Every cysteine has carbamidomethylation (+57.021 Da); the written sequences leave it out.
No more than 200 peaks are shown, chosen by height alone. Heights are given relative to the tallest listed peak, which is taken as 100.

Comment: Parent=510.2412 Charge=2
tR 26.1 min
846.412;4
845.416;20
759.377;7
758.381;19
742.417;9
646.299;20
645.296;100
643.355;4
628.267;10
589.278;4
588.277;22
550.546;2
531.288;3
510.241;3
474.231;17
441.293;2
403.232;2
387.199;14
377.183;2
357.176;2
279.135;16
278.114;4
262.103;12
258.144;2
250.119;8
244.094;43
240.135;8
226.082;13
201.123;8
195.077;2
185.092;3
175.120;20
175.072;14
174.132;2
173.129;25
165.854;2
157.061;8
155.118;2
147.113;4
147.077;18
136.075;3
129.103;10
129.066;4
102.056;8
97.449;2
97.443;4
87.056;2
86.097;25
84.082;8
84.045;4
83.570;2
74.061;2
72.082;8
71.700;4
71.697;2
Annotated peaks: 86.097: imm(L/I); 87.056: imm(N); 147.077: a2; 157.061: b2-H2O; 173.129: SL-CO internal; 174.132: SL-CO internal isotope; 175.072: b2; 175.120: y1; 185.092: SP internal; 201.123: SL internal; 240.135: SLG-H2O internal; 244.094: b3-H2O; 258.144: SLG internal; 262.103: b3; 357.176: b4-H2O; 387.199: y3; 474.231: y4; 510.241: precursor++; 588.277: y5; 589.278: y5 isotope; 628.267: y6-NH3; 645.296: y6; 646.299: y6 isotope; 758.381: y7; 759.377: y7 isotope; 845.416: y8; 846.412: y8 isotope
Leading candidate: SSSLGNSPDR, secure
PTMs: none
Molecular formula: C39H66N14O18
Error: -0.1 ppm
Explained intensity: 76%
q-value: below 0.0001
Protein match: Alpha-tubulin N-acetyltransferase 1 (Atat1, Q8K341)
Location: 270-279
Neutral mass: 1018.468 Da
Residues the ladder does not order: P8-D9

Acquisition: Sample origin: Mus musculus. Whole brain lysate pretreated with GDP or GTPγS; anti-Gαo or control IgG crosslinked-bead IP; short SDS-PAGE gel plug, in-gel trypsin digestion; nanoACQUITY UPLC C18, Q Exactive Plus DDA HCD. The sample: material: whole brain lysate immunoprecipitate; treatment: control IgG IP; extract: gel plug in-gel tryptic digest. Enzyme used for proteolysis: trypsin. Mass spectrometer Q Exactive Plus, fragmentation HCD.